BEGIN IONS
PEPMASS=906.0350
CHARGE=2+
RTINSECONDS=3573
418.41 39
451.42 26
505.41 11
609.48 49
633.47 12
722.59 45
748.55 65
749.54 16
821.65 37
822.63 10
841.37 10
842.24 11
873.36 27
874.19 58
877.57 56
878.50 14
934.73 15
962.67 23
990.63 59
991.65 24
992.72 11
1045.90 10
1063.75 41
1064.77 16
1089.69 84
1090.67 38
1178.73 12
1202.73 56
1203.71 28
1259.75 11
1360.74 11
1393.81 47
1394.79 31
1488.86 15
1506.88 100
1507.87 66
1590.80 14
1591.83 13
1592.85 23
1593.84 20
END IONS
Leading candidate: [iTRAQ8plex]-LSQDEIVLGTK[iTRAQ8plex] (confident, 99%)
Elemental formula: C66[13C]14H139N19[15N]2O25 | Calculated monoisotopic mass: 1810.0661 Da | Explained intensity: 70% | Bonds covered: 10 of 10 | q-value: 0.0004 | Residues the ladder does not order: none
Assignments:
  451.42 y1+
  609.48 y3+
  722.59 y4+
  821.65 y5+
  934.73 y6+
  1063.75 y7+
  1178.73 y8+
  1393.81 y10+
  418.41 b1+
  505.41 b2+
  633.47 b3+
  748.55 b4+
  877.57 b5+
  990.63 b6+
  1089.69 b7+
  1202.73 b8+
  1259.75 b9+
  1360.74 b10+
  962.67 a6+
  749.54 b4+ 13C
  822.63 y5+ 13C
  878.50 b5+ 13C
  991.65 b6+ 13C
  1064.77 y7+ 13C
  1090.67 b7+ 13C
  1203.71 b8+ 13C
  1394.79 y10+ 13C

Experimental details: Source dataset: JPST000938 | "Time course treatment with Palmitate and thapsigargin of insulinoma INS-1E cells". Sample organism: Rattus rattus. Recorded for this sample: material: INS-1E insulinoma cells; strain: INS-1E. Digestion was done with trypsin. Instrument: LTQ Orbitrap Velos; fragmentation: CID. Fragment m/z values are accurate only to about 0.5.